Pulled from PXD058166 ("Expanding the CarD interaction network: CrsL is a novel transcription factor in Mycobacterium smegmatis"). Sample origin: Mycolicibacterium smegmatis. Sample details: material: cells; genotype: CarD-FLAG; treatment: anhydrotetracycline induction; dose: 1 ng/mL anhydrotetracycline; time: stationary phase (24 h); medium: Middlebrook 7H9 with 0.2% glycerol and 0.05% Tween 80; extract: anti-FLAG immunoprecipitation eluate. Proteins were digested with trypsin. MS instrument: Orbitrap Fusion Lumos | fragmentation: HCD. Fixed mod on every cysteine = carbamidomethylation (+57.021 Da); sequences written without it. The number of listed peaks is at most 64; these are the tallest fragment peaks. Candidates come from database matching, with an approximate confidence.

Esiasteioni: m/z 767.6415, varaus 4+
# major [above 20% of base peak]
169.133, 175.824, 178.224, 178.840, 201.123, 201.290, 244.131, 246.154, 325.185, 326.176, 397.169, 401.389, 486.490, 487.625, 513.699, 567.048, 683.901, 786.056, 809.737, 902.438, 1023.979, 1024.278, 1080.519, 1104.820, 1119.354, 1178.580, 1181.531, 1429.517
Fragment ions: [(246.15, "y2 +AR"), (902.44, "y15 2+"), (1023.98, "y17 2+ +GW"), (1080.52, "y18 2+ +L"), (1178.58, "y20 2+ +PV"), (786.06, "y20 3+"), (809.74, "y21 3+ +A"), (397.17, "b4-H2O"), (201.12, "a2")]
First choice: EVADLIAPVLGWSQTDIAREIEHYDAR - 60%; or something unlisted - 40%
Neutral mass: 3066.537 Da